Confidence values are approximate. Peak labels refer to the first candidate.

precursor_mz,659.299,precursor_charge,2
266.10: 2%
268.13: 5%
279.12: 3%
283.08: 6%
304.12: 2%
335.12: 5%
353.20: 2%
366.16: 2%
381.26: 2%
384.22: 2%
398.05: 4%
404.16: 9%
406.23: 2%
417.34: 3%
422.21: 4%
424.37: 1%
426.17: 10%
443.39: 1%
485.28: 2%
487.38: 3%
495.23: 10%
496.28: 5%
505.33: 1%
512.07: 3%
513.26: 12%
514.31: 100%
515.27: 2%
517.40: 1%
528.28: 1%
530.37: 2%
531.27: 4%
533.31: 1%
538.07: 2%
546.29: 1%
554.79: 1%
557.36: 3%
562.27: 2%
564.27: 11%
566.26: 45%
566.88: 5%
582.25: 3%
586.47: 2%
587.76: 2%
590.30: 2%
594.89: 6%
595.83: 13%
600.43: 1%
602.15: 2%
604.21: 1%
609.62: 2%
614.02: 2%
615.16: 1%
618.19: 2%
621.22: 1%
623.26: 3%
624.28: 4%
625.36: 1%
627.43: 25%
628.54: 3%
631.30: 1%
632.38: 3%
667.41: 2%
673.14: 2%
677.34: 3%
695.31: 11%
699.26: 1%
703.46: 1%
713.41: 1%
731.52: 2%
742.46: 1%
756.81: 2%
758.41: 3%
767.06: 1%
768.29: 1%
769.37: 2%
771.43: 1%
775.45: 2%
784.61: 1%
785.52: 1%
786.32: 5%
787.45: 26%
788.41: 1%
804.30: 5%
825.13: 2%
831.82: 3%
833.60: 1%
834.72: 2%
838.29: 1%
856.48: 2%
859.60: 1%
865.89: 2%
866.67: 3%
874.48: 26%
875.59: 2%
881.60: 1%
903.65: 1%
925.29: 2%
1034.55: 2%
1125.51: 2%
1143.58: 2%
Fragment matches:
- b3-H2O, 266.10
- y2, 304.12
- y3, 417.34
- b4-H2O, 426.17
- b5-H2O, 513.26
- y4, 514.31
- y4 13C, 515.27
- b5, 531.27
- y9 2+, 566.26
- y10 2+, 594.89
- y5, 627.43
- y5 13C, 628.54
- b6-H2O, 673.14
- b7-H2O, 786.32
- y6, 787.45
- y6 13C, 788.41
- b7, 804.30
- y7-H2O, 856.48
- y7, 874.48
- y7 13C, 875.59
- y8, 1034.55
- b10-H2O, 1125.51
Top candidate: EGPC[Carbamidomethyl]SC[Carbamidomethyl]LPLER
Chance of being right: 99%
Modifications: carbamidomethylation on C4 and carbamidomethylation on C6
Formula: C53H88N16O19S2
Explained intensity: 58%
Bonds covered: 9 of 10
Neutral mass: 1316.583 Da
Stretches of unproven order: E10-R11

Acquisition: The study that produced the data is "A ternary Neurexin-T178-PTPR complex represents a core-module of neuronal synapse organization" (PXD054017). Species listed for the study: Mus musculus and Rattus norvegicus. Sample conditions: material: brain membrane fraction; treatment: affinity purification with anti-NRX1-3; method: Orbitrap Elite, CID top10. Protease for the digest: trypsin. Fragmentation mode: CID. MS2 resolution: low (0.5 m/z tolerance).